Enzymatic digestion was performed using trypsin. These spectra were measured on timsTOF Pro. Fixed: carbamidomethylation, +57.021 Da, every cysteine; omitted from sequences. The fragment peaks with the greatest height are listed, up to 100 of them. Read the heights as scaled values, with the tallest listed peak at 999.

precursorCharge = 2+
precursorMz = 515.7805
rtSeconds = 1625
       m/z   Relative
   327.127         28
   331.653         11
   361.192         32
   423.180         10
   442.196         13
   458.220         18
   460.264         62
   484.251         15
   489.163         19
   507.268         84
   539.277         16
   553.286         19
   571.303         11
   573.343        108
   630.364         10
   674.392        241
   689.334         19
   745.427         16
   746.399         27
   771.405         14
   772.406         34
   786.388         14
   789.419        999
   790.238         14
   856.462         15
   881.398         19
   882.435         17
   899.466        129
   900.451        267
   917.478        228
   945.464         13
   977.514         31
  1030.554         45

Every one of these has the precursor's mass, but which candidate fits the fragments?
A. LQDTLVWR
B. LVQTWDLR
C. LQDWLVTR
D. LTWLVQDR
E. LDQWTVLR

Answer: A

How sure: 0.99
Peak identities:
361.192,y2
458.220,b4
460.264,y3
507.268,precursor-NH3^2
553.286,b5-H2O
571.303,b5
573.343,y4
674.392,y5
771.405,y6-H2O
772.406,y6-NH3
789.419,y6
856.462,b7
899.466,y7-H2O
900.451,y7-NH3
917.478,y7
1030.554,precursor